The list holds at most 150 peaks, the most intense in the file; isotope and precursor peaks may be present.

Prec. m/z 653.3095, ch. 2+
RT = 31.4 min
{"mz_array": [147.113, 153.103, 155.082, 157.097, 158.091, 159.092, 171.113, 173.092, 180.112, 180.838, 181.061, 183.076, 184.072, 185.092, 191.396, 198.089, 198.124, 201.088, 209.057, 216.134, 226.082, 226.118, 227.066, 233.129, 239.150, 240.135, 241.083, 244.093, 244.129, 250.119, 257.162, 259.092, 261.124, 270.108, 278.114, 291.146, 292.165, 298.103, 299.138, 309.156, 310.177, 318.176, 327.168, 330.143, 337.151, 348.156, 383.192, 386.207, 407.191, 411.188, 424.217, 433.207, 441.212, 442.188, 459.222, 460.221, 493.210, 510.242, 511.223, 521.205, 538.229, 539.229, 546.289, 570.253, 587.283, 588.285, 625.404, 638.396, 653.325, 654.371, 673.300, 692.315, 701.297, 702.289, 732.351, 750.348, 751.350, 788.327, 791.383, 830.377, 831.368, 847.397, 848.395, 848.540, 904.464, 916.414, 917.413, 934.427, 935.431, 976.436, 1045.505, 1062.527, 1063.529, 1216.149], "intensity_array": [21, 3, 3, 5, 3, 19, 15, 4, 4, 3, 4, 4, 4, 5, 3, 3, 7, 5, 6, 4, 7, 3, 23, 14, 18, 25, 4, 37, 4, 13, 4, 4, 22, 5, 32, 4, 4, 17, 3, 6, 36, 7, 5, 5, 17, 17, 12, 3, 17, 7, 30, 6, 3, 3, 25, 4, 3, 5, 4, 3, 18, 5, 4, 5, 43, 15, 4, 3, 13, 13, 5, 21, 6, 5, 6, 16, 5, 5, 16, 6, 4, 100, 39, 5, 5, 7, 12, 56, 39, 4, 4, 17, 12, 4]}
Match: DQKSPYYNYK (high)
Calculated monoisotopic mass: 1304.6037 Da
Explained intensity: 67%
Backbone bonds with an ion: 8 of 9
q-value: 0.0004
Protein: Di-N-acetylchitobiase (CTBS, F6TSN2)
Precursor neutral mass: 1304.604 Da
Assignments: 147.113 -> y1, 310.177 -> y2, 424.217 -> y3, 587.283 -> y4, 750.348 -> y5, 847.397 -> y6, 934.427 -> y7, 1062.527 -> y8, 244.093 -> b2, 459.222 -> b4, 292.165 -> y2-H2O, 407.191 -> y3-NH3, 570.253 -> y4-NH3, 830.377 -> y6-NH3, 916.414 -> y7-H2O, 917.413 -> y7-NH3, 1045.505 -> y8-NH3, 226.082 -> b2-H2O, 227.066 -> b2-NH3, 441.212 -> b4-H2O, 442.188 -> b4-NH3, 157.097 -> internal SP-CO, 185.092 -> internal SP, 198.124 -> internal KS-H2O, 216.134 -> internal KS, 233.129 -> internal PY-CO, 250.119 -> internal YN-CO, 257.162 -> internal QK, 261.124 -> internal PY, 278.114 -> internal YN, 330.143 -> internal SPY-H2O, 348.156 -> internal SPY, 511.223 -> internal SPYY, 538.229 -> internal PYYN, 701.297 -> internal PYYNY, 539.229 -> internal PYYN iso1, 588.285 -> y4 iso1, 751.350 -> y5 iso1, 848.395 -> y6 iso1, 935.431 -> y7 iso1, 1063.529 -> y8 iso1
Probably co-isolated: EAMEDGEIDGNK (2+), giving 201.088 -> b2, 318.176 -> y3, 433.207 -> y4, 546.289 -> y5, 732.351 -> y7

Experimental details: The sample was obtained from Equus caballus. enzyme=trypsin. Precursors were fragmented using HCD.